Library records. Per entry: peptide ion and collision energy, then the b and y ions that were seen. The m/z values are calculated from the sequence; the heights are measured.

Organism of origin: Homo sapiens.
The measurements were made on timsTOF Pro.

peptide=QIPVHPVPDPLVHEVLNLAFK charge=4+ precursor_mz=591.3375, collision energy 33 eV
[
242.150;0.64 "b2"
294.181;1.00 "y2"
365.218;0.93 "y3"
438.271;0.74 "b4"
478.302;0.57 "y4"
535.803;0.62 "y9 2+"
575.330;0.35 "b5"
585.338;0.76 "y10 2+"
592.345;0.76 "y5"
690.406;0.83 "y12 2+"
705.429;0.94 "y6"
747.919;0.43 "y13 2+"
771.451;0.45 "b7"
796.446;0.85 "y14 2+"
804.498;0.88 "y7"
829.457;0.86 "b15 2+"
894.506;0.12 "y16 2+"
933.540;0.55 "y8"
963.036;0.12 "y17 2+"
1012.570;0.11 "y18 2+"
1070.599;0.34 "y9"
1169.668;0.12 "y10"
]

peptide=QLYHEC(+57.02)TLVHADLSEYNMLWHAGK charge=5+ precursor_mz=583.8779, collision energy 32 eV
[
204.134;0.46 "y2"
275.171;0.58 "y3"
412.230;0.68 "y4"
478.742;0.38 "y8 2+"
542.272;0.61 "b4"
598.310;1.00 "y5"
624.795;0.36 "y10 2+"
641.306;0.46 "b10 2+"
668.311;0.57 "y11 2+"
671.315;0.19 "b5"
676.824;0.46 "b11 2+"
711.394;0.95 "y6"
782.367;0.19 "y13 2+"
817.885;0.50 "y14 2+"
834.396;0.21 "b14 2+"
842.434;0.29 "y7"
898.917;0.41 "b15 2+"
992.491;0.26 "y17 2+"
]

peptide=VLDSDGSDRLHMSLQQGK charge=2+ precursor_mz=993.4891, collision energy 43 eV
[
460.251;1.00 "y4"
573.336;0.70 "y5"
660.367;0.92 "y6"
789.326;0.21 "b8"
791.408;0.47 "y7"
928.467;0.53 "y8"
1058.511;0.55 "b10"
1326.611;0.49 "b12"
1658.792;0.55 "y15"
]